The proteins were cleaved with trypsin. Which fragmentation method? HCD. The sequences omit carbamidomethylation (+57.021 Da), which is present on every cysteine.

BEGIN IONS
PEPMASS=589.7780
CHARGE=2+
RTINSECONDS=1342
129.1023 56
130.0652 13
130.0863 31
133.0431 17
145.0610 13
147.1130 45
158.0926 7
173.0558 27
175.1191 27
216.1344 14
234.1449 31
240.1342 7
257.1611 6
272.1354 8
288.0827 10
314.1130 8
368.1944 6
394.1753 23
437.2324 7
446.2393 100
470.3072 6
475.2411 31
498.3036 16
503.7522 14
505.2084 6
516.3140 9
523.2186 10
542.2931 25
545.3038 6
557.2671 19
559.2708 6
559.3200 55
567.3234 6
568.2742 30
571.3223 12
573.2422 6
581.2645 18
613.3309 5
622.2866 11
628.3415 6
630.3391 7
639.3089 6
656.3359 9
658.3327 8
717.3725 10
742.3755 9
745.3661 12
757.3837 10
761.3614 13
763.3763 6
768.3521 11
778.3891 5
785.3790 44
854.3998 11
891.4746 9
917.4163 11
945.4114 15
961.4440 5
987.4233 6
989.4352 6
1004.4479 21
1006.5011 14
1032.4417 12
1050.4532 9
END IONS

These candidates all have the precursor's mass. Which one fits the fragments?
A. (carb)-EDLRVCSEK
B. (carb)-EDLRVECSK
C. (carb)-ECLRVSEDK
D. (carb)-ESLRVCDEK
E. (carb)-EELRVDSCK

Selected: B, (carb)-EDLRVECSK. b and y ions matched: 13 for A, 17 for B, 6 for C, 6 for D and 7 for E.

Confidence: 0.99
Interpreted peaks: y1 = 147.1130, y2 = 234.1449, y3 = 394.1753, y4 = 523.2186, y5 = 622.2866, y6 = 778.3891, y7 = 891.4746, y7++ = 446.2393, y8 = 1006.5011, y8++ = 503.7522, b1 = 173.0558, b2 = 288.0827, b4 = 557.2671, b5 = 656.3359, b6 = 785.3790, b7 = 945.4114, b8 = 1032.4417, y1-H2O = 129.1023, y1-NH3 = 130.0863, y2-H2O = 216.1344, y4-H2O = 505.2084, y6-NH3 = 761.3614, y7-H2O++ = 437.2324, b5-NH3 = 639.3089, b6-NH3 = 768.3521, a1 = 145.0610, a5 = 628.3415, a6 = 757.3837, a7 = 917.4163, a8 = 1004.4479, precursor-NH3++ = 581.2645, int(LRVE) = 498.3036, C(cam) immonium = 133.0431